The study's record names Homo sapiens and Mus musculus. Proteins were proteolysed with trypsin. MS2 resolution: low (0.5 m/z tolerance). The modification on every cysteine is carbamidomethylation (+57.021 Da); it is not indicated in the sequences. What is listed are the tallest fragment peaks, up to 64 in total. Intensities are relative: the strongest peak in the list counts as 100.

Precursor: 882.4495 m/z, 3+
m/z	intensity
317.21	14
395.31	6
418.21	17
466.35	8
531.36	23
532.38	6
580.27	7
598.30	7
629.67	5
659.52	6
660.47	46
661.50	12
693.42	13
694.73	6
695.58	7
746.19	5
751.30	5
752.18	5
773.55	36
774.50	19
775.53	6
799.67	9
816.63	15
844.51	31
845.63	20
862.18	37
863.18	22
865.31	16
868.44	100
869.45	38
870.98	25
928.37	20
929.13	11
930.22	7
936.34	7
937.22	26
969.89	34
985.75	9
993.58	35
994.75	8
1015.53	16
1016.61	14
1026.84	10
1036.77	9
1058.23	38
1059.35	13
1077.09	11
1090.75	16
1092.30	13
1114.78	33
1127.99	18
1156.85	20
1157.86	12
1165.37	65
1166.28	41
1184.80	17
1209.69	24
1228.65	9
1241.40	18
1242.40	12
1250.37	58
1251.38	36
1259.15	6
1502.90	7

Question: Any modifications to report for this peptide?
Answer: Yes, the peptide bears carbamylation on K15.

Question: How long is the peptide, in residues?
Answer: Peptide length = 23 residues.

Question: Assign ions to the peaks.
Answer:
* 317.21 = y3
* 418.21 = y4
* 531.36 = y5
* 660.47 = y6
* 773.55 = y7
* 844.51 = y8
* 1015.53 = y9
* 629.67 = y11++
* 1259.15 = y22++
* 694.73 = b12++
* 937.22 = b16++
* 993.58 = b17++
* 1058.23 = b18++
* 1114.78 = b19++
* 1165.37 = b20++
* 1250.37 = b22++
* 693.42 = b6-NH3
* 1184.80 = b21-H2O++
* 1241.40 = b22-H2O++
* 532.38 = y5 13C
* 661.50 = y6 13C
* 774.50 = y7 13C
* 845.63 = y8 13C

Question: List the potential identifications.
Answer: KFGYVDFESAEDLEK[+43.0058]ALELTGLK
Estimated confidence: fairly confident

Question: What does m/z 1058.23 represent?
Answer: m/z 1058.23 is identified as b18++, representing the first 18 residues (KFGYVDFESAEDLEKALE), charge 2+.

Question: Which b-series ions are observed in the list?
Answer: b12, b16, b17, b18, b19, b20 and b22.

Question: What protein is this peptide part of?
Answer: Nucleolin (NCL, P19338, Homo sapiens), residues 348 to 370 (shared; other genes: 1).

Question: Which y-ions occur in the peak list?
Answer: y3, y4, y5, y6, y7, y8, y9, y11 and y22.